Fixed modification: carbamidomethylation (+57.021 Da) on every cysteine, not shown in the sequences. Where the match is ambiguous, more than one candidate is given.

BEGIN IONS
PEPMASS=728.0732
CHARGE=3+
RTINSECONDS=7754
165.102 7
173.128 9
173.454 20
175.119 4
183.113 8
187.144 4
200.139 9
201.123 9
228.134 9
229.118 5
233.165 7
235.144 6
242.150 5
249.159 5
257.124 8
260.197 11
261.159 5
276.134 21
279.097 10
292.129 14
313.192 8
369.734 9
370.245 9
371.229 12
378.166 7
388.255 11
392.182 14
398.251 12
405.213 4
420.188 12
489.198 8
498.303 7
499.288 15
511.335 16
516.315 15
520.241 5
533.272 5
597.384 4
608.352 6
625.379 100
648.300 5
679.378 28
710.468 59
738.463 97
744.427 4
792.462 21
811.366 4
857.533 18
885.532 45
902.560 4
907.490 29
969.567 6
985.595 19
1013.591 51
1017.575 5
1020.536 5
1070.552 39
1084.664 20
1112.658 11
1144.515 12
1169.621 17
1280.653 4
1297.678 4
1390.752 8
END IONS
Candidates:
#1 RQLLNIFQVYDLYQQLK (confidence 0.99)
Mods: none
Calculated mass: 2181.1946 Da
Precursor mass error: +1.4 ppm
Intensity explained: 88%
Bond coverage: 13 of 16
Organism: Fusobacterium nucleatum
Residues whose order the peaks leave open: R1-L3, L16-K17
Annotated peaks:
y2+	260.197
y3+	388.255
y4+	516.315
y5+	679.378
y6+	792.462
y7+	907.490
y8+	1070.552
y9+	1169.621
y10+	1297.678
b3+	398.251
b4+	511.335
b5+	625.379
b5++	313.192
b6+	738.463
b6++	369.734
b7+	885.532
b8+	1013.591
b9+	1112.658
b11+	1390.752
y3-H2O+	370.245
y3-NH3+	371.229
y4-H2O+	498.303
y4-NH3+	499.288
y10-NH3+	1280.653
b5-NH3+	608.352
a5+	597.384
a6+	710.468
a7+	857.533
a8+	985.595
a9+	1084.664
LN-CO internal	200.139
DL-CO internal	201.123
LN internal	228.134
DL internal	229.118
IF-CO internal	233.165
QL internal	242.150
QQ internal	257.124
IF internal	261.159
FQ internal	276.134
YD internal	279.097
YQ internal	292.129
VYD internal	378.166
YDL internal	392.182
LYQ internal	405.213
YQQ internal	420.188
DLYQ internal	520.241
LYQQ internal	533.272

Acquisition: The specimen is from Fusobacterium nucleatum subsp. nucleatum ATCC 23726. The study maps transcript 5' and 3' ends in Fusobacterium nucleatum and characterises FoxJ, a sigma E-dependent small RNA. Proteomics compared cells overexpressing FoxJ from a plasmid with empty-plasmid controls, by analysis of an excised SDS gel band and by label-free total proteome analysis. Recorded for this sample: strain: ATCC 23726; material: cells; genome: NZ_CP028109.1. Enzymatic digestion was performed using trypsin. The peptide ions were fragmented by HCD; the mass spectrometer was Orbitrap Fusion.